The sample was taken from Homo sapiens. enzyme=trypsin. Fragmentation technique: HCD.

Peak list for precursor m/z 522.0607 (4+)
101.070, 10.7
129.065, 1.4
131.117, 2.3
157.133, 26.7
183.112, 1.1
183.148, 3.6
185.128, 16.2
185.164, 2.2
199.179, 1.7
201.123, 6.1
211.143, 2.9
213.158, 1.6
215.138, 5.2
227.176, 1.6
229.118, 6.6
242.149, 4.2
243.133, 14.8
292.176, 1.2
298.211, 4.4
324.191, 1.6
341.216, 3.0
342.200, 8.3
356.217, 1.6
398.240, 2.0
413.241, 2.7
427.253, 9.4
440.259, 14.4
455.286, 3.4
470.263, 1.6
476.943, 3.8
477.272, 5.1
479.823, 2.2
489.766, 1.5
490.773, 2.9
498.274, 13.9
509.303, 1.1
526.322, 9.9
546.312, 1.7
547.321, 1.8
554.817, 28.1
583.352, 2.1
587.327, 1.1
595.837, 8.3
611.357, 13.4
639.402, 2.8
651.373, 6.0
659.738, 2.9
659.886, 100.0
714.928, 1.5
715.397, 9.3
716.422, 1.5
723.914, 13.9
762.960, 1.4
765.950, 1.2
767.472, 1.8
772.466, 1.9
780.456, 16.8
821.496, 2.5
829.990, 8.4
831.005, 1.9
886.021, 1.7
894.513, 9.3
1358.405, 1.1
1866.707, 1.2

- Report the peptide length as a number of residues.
  It has 18 residues.

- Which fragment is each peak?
  y6^2 (398.240); y8^2 +AE (498.274); y9^2 +I (554.817); y10^2 +L (611.357); y11^2 +P (659.886); y11^3 (440.259); y12^2 +Q (723.914); y13^2 +L (780.456); y14^2 +V (829.990); y15^2 +E (894.513); b2 +AL (185.128); b3 +I (298.211); b4 +E (427.253); b5 +V (526.322); b6 +L (639.402); y8-NH3^2 (489.766); y11-NH3^2 (651.373); y12-NH3^2 (715.397); a2 (157.133); int PL-CO (183.148); int VL-CO (185.164); int LI-CO (199.179); int EV-CO (201.123); int PL (211.143); int VL (213.158); int IE-CO (215.138); int LI (227.176); int EV (229.118); int LQ (242.149); int IE (243.133); int IEV-H2O (324.191); int VLQ (341.216); int IEV (342.200); int LIE (356.217); int LIEV (455.286); imm(Q) (101.070)

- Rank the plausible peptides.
  ALIEVLQPLIAEHQARRK
Confidence in the match: very high, 99%
Lower-ranked matches: none

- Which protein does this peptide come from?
  Tryptophan--tRNA ligase, cytoplasmic (WARS1, P23381), residues 433 to 450.

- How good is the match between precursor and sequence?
  theoretical_mz=522.0627; error=-3.9 ppm.